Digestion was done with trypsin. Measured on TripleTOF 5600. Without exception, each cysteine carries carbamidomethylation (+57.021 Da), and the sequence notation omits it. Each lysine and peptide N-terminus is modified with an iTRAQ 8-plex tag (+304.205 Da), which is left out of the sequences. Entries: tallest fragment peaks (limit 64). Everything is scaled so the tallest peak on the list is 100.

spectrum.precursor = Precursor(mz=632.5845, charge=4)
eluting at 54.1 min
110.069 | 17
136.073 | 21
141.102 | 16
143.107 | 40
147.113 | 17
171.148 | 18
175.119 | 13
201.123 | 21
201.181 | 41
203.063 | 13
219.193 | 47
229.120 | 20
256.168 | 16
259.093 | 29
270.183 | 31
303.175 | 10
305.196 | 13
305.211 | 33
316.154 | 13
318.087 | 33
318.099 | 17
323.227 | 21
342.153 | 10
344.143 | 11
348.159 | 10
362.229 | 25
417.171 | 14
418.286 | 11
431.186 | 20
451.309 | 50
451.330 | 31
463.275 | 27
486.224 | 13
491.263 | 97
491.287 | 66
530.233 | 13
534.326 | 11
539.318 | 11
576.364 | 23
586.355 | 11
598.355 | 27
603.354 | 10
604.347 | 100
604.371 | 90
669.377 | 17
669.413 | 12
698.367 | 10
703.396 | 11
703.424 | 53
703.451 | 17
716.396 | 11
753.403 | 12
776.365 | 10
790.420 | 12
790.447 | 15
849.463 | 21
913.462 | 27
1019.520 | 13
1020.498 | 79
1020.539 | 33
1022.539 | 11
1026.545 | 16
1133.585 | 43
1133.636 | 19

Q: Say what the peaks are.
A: 451.309 -> y(1) +K, 598.355 -> y(2) +M[+15.9949], 669.377 -> y(3) +A, 913.462 -> y(5) +DE, 1026.545 -> y(6) +I, 362.229 -> b(1) +G, 491.287 -> b(2) +E, 604.371 -> b(3) +L, 703.424 -> b(4) +V, 790.447 -> b(5) +S, 1020.498 -> b(7) +DD, 1133.585 -> b(8) +L, 849.463 -> y(5)-CH4SO, 586.355 -> b(3)-H2O, 463.275 -> a(2), 576.364 -> a(3), 256.168 -> int VVG, 270.183 -> int VGI, 318.087 -> int SDD, 344.143 -> int DDL, 305.211 -> tag ion

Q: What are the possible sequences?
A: GELVSDDLVVGIIDEAM[+15.9949]K
Estimated probability: 99%

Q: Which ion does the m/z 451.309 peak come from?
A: m/z 451.309 is assigned as y(1), that is, the last residue (K), charge 1+.

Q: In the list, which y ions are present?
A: y1, y2, y3, y5 and y6.

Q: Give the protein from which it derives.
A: adenylate kinase (Ahy_A01g002415, A0A445ER63), residues 89 to 106 (other genes whose proteins hold it: 2).